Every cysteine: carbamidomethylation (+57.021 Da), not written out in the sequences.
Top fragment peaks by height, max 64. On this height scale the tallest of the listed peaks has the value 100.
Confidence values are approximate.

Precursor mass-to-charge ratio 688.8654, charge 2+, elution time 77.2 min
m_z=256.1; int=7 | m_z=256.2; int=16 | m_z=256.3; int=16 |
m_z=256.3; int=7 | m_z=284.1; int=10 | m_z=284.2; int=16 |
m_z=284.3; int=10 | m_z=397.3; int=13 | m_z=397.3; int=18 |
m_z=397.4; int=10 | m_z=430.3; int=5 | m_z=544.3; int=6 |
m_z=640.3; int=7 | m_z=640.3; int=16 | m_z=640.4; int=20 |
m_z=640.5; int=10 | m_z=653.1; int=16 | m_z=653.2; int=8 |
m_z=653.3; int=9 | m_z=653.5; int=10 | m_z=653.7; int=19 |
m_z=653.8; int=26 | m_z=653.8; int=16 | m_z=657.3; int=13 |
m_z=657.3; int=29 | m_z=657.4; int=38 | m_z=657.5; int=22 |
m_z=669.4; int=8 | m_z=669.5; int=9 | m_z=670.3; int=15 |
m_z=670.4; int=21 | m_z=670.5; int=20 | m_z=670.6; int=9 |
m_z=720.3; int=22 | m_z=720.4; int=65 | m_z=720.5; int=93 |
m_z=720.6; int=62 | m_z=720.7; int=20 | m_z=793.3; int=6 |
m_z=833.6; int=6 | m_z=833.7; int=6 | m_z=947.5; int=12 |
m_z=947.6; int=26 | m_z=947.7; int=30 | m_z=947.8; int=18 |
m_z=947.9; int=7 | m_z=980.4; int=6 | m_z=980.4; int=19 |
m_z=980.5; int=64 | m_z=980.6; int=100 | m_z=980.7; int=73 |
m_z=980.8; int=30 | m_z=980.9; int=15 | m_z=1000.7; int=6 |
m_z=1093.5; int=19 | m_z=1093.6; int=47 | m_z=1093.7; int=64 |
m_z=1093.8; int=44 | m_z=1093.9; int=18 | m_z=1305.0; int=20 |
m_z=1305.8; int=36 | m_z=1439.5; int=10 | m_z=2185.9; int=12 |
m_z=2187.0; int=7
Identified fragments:
  720.5 y6
  833.6 y7
  947.7 y8
  430.3 b4
  544.3 b5
  657.4 b6
  1000.7 b9
  640.4 b6-NH3
Likeliest peptide: SNDINIPVFTTR
Match confidence: very likely
Lower-ranked matches: n/a
Chemical formula: C60H97N17O20 | Bond coverage: 4 of 11 | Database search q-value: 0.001 | From protein: Leucine--tRNA ligase (leuS, Q6MSR0)

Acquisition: Species in the dataset: Mycoplasmoides genitalium G37 and Mycoplasma mycoides subsp. capri str. GM12. For digestion, trypsin was used. Acquisition was done on LTQ Orbitrap Velos Pro. Low-resolution MS/MS; allow 0.5 m/z on fragment masses.